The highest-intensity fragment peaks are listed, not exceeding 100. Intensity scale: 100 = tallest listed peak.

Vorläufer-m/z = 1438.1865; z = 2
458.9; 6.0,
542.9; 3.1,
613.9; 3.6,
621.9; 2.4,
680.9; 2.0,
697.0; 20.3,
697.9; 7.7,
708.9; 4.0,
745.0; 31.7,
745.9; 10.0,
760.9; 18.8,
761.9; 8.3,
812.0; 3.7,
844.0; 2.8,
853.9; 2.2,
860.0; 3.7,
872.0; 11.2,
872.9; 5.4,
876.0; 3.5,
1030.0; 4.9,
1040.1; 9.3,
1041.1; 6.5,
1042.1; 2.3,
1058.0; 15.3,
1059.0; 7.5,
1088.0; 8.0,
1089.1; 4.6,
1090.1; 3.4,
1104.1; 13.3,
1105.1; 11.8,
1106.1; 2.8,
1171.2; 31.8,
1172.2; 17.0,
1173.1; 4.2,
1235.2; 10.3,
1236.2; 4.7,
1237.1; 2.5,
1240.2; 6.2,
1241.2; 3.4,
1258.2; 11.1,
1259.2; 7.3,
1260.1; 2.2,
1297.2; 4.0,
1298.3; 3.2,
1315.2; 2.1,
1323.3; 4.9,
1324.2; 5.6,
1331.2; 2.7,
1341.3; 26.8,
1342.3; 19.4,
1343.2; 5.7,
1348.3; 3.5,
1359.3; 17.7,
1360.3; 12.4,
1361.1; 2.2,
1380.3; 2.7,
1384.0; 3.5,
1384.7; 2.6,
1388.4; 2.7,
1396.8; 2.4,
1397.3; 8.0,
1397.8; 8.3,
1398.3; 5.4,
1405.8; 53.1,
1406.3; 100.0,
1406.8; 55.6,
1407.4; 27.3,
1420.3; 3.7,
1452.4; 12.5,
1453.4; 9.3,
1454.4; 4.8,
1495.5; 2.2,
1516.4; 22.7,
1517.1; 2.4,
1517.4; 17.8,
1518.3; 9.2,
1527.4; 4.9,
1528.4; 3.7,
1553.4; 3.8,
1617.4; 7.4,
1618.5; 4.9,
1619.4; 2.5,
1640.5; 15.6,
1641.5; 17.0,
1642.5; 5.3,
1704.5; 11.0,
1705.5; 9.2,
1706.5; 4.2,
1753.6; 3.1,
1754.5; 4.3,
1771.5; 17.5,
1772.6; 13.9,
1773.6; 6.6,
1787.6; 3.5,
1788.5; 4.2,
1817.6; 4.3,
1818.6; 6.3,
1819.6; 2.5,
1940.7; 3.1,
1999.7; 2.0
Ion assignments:
* 542.9 = y5
* 613.9 = y6 +A
* 760.9 = y7 +M(ox)
* 876.0 = y8 +N(deam)
* 1104.1 = y10 +PM
* 1235.2 = y11 +M
* 1348.3 = y12 +L
* 1516.4 = y14 +PA
* 1617.4 = y15 +T
* 1704.5 = y16 +S
* 1817.6 = y17 +L
* 458.9 = b2 +(tmt)-ND
* 621.9 = b3 +Y
* 708.9 = b4 +S
* 872.0 = b5 +Y
* 1058.0 = b6 +W
* 1171.2 = b7 +L
* 1258.2 = b8 +S
* 1359.3 = b9 +T
* 1527.4 = b11 +PA
* 1640.5 = b12 +L
* 1771.5 = b13 +M
* 1999.7 = b15 +PM
* 1040.1 = b6-H2O
* 1240.2 = b8-H2O
* 1341.3 = b9-H2O
* 1753.6 = b13-H2O
* 1754.5 = b13-NH3
* 680.9 = a4
* 844.0 = a5
* 761.9 = y7 isotope
* 872.9 = b5 isotope
* 1059.0 = b6 isotope
* 1105.1 = y10 isotope
* 1172.2 = b7 isotope
* 1236.2 = y11 isotope
* 1259.2 = b8 isotope
* 1360.3 = b9 isotope
* 1528.4 = b11 isotope
* 1618.5 = y15 isotope
* 1641.5 = b12 isotope
* 1705.5 = y16 isotope
* 1772.6 = b13 isotope
Plausible peptides: {"(tmt)-NDYSYWLSTPALMPMN(deam)M(ox)APITGR": "possible, 60%", "(tmt)-NDYSYWLSTPALMPM(ox)N(deam)MAPITGR": "unlikely, 20%", "(tmt)-NDYSYWLSTPALMP(ox)MN(deam)MAPITGR": "unlikely, 10%", "(tmt)-NDYSYWLSTPALMPMN(deam)MAP(ox)ITGR": "unlikely, 5%"}
Too few site-determining ions to place the modification firmly.
Taxon: Homo sapiens
Neutral mass: 2874.358 Da

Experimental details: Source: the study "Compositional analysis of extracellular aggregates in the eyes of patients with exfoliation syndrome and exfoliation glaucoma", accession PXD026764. Origin (species): Homo sapiens. Proteins were cut into peptides with trypsin. MS2 spectra: CID, acquired on Orbitrap Fusion. Fragment tolerance: 0.5 m/z.